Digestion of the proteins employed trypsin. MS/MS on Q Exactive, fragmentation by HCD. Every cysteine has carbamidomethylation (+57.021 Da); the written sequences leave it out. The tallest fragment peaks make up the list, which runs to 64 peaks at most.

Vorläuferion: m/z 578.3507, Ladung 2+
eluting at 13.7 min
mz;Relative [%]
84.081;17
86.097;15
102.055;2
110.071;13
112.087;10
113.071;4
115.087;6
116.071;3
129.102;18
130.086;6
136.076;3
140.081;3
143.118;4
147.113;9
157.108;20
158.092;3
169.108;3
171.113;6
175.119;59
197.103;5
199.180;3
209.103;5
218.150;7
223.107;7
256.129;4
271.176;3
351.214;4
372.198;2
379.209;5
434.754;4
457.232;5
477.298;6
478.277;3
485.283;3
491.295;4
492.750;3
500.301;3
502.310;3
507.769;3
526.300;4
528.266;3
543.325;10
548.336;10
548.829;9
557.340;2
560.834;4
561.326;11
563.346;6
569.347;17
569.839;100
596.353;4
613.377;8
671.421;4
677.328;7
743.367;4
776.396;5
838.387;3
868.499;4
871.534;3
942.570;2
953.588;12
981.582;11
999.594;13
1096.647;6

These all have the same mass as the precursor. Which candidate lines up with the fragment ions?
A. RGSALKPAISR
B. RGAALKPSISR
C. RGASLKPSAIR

C
Compare the matched b and y ions: 11 for A, 7 for B and 14 for C.

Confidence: 0.99
Fragment assignments: imm K-NH3 84.081, imm L/I 86.097, imm R-NH3 112.087, y_1-H2O 157.108, y_1-NH3 158.092, y_1 175.119, b_2-NH3 197.103, PSA internal 256.129, y_2-NH3 271.176, b_4 372.198, b_9^2+ 434.754, b_5 485.283, b_10^2+ 491.295, y_10^2+ 500.301, y_5-NH3 526.300, y_5 543.325, precursor-H2O^2+ 569.347, precursor-NH3^2+ 569.839, b_6-NH3 596.353, b_6 613.377, y_6 671.421, b_9 868.499, y_8 871.534, y_9 942.570, a_10 953.588, b_10 981.582, y_10 999.594
Another precursor seems to contribute: VAAHVACEVAK (2+), giving y_1 147.113, b_2 171.113, y_2 218.150, b_4 379.209, b_5 478.277, y_6 677.328, y_7 776.396, b_8 838.387